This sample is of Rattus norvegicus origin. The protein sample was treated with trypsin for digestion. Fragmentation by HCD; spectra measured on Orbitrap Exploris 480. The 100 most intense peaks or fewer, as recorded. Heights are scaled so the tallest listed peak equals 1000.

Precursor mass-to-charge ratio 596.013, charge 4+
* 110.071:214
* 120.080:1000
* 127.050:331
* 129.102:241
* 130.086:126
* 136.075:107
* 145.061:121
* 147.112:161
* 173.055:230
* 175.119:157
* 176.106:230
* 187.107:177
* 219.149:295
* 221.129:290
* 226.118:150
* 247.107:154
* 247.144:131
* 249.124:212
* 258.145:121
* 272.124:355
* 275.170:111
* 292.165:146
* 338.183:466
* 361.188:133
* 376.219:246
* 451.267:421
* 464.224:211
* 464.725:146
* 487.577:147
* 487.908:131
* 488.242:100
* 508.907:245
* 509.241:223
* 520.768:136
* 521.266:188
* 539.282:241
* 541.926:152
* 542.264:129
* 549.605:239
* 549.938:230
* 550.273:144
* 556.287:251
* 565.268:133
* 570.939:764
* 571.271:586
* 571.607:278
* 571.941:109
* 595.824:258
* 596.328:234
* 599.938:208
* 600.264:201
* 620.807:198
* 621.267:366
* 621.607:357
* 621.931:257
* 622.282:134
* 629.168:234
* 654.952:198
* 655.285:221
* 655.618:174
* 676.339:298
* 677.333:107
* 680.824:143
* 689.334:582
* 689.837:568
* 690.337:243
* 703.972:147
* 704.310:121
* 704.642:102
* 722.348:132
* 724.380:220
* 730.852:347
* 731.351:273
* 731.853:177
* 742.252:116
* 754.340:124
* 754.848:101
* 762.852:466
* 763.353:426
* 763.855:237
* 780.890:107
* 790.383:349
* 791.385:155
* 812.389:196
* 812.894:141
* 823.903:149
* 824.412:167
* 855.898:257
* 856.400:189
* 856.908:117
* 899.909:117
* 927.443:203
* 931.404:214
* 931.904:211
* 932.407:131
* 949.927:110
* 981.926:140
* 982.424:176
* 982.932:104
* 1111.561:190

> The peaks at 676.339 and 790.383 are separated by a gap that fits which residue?
Measured gap 114.044 versus residue mass 114.043: a match to asparagine (N).

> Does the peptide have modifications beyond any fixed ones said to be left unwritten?
Yes, it carries trioxidation on C6 and oxidation on M9.

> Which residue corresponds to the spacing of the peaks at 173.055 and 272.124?
The separation is 99.069, consistent with valine (V) at residue mass 99.068.

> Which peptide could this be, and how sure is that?
GDVFTC[+47.9847]SVM[+15.9949]HEALHNHYTQK - 0.90

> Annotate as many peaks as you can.
Imm-H = 110.071 | Imm-F = 120.080 | y1-H2O = 129.102 | y1-NH3 = 130.086 | Imm-Y = 136.075 | a2 = 145.061 | y1 = 147.112 | b2 = 173.055 | internal-SV = 187.107 | internal-VF-CO = 219.149 | internal-FT-CO = 221.129 | y5 3+ = 226.118 | internal-VF = 247.144 | internal-FT = 249.124 | y2-NH3 = 258.145 | b3 = 272.124 | y2 = 275.170 | y3 = 376.219 | y7 2+ = 464.224 | y7 2+ isotope = 464.725 | y12 3+ = 508.907 | y12 3+ isotope = 509.241 | y8 2+ = 520.768 | y4-H2O = 521.266 | y4 = 539.282 | y13 3+ = 541.926 | y13 3+ isotope = 542.264 | y9 2+ = 556.287 | y14 3+ = 570.939 | y14 3+ isotope = 571.271 | y14 3+ 2nd isotope = 571.607 | y14 3+ 3rd isotope = 571.941 | y10 2+ = 620.807 | y15 3+ = 621.267 | y15 3+ isotope = 621.607 | y16 3+ = 654.952 | y16 3+ isotope = 655.285 | y16 3+ 2nd isotope = 655.618 | y5 = 676.339 | y11-NH3 2+ = 680.824 | y11 2+ = 689.334 | y11 2+ isotope = 689.837 | y11 2+ 2nd isotope = 690.337 | y17 3+ = 703.972 | y17 3+ isotope = 704.310 | y17 3+ 2nd isotope = 704.642 | y12-CH4SO 2+ = 730.852 | y12-CH4SO 2+ isotope = 731.351 | y12-CH4SO 2+ 2nd isotope = 731.853 | y12-NH3 2+ = 754.340 | y12-NH3 2+ isotope = 754.848 | y12 2+ = 762.852 | y12 2+ isotope = 763.353 | y12 2+ 2nd isotope = 763.855 | y6 = 790.383 | y6 isotope = 791.385 | y13 2+ = 812.389 | y13 2+ isotope = 812.894 | y14-CH4SO 2+ = 823.903 | y14-CH4SO 2+ isotope = 824.412 | y14 2+ = 855.898 | y14 2+ isotope = 856.400 | y14 2+ 2nd isotope = 856.908 | y7 = 927.443 | y15 2+ = 931.404 | y15 2+ isotope = 931.904 | y15 2+ 2nd isotope = 932.407 | y16-CH4SO 2+ = 949.927 | y16 2+ = 981.926 | y16 2+ isotope = 982.424 | y16 2+ 2nd isotope = 982.932 | y9 = 1111.561

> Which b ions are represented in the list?
b2 and b3.